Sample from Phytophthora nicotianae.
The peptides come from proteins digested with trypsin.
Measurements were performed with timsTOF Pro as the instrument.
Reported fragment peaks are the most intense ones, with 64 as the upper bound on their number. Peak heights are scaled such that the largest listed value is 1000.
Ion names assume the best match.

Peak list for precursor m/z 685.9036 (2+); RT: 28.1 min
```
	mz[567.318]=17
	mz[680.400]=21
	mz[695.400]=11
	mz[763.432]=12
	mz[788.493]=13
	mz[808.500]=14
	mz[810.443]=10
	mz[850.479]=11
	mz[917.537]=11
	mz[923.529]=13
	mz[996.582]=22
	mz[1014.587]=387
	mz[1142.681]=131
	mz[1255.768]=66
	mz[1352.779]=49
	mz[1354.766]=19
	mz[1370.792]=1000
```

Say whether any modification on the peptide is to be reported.
None.

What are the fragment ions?
1370.792: precursor, 1014.587: y9, 1142.681: y10, 1255.768: y11, 996.582: y9-H2O, 680.400: int. PENLLL, 567.318: int. PENLL, 788.493: y7, 923.529: b8, 917.537: y8, 810.443: b7

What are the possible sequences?
DLKPENLLLTSK
Certainty: 99%
Other candidates: none in contention

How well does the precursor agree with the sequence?
By calculation the m/z is 685.8981, which means an error of +8.0 ppm.